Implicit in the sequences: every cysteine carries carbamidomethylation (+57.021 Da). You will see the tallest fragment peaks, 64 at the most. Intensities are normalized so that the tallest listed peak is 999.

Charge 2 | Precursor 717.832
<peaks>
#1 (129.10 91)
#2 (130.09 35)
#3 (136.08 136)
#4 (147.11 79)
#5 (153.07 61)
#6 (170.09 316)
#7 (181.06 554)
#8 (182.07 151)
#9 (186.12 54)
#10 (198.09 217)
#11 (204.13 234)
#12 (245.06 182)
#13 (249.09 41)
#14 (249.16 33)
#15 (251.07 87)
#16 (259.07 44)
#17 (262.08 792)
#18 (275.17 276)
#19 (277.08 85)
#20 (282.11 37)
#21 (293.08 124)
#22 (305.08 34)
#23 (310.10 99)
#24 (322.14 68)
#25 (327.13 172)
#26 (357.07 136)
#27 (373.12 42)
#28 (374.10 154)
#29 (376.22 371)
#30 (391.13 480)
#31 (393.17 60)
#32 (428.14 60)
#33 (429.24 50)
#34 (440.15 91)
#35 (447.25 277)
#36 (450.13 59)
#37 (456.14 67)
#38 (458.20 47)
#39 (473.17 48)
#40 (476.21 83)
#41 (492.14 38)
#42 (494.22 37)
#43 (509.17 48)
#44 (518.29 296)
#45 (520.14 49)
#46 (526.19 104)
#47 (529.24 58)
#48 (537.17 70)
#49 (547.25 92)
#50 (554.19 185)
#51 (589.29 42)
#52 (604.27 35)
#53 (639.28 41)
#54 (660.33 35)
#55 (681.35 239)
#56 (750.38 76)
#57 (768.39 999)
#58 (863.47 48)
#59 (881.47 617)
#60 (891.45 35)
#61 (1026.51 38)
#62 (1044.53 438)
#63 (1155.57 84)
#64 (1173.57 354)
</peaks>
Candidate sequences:
#1 NM[Oxidation]EYISYAATAGK (confident)
Molecular formula: C62H95N15O22S; Theoretical neutral mass: 1433.6497 Da; Share of listed intensity explained: 75%; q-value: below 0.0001; From protein: Uncharacterized protein (CHLRE_01g004450v5, A0A2K3E4Y0); Residues: 135-147; Organism: Chlamydomonas reinhardtii; Precursor neutral mass: 1433.649 Da; Order not shown by the fragments: N1-M2
Identified fragments: y1-H2O at 129.10, y1-NH3 at 130.09, immonium Y at 136.08, y1 at 147.11, y2-H2O at 186.12, b2-CH4SO at 198.09, y2 at 204.13, b2-NH3 at 245.06, M[Oxidation]E-CO internal at 249.09, M[Oxidation]E-H2O internal at 259.07, b2 at 262.08, y3 at 275.17, M[Oxidation]E internal at 277.08, SYA internal at 322.14, b3-CH4SO at 327.13, b3-H2O at 373.12, b3-NH3 at 374.10, y4 at 376.22, b3 at 391.13, SYAA internal at 393.17, y5-H2O at 429.24, M[Oxidation]EY internal at 440.15, y5 at 447.25, y6 at 518.29, a4 at 526.19, b4-NH3 at 537.17, b4 at 554.19, y7 at 681.35, y8-H2O at 750.38, y8 at 768.39, y9-H2O at 863.47, y9 at 881.47, y10-H2O at 1026.51, y10 at 1044.53, y11-H2O at 1155.57, y11 at 1173.57

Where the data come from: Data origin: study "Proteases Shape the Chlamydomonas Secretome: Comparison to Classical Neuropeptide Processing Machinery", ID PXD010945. Material from Chlamydomonas reinhardtii was analysed. Soluble secretome of mating Chlamydomonas reinhardtii gametes (plus and minus mixed) was analysed to find proteases and cleaved extracellular matrix proteins such as pherophorins. Proteins were fractionated by SDS-PAGE gel slices and identified by LC-MS/MS. Runs are replicate secretome preparations without a comparison between conditions. Experimental condition: material: soluble secretome of mating gametes; extract: SDS-PAGE gel slice, tryptic digest. Digest: trypsin. Instrument for these spectra: Orbitrap Fusion.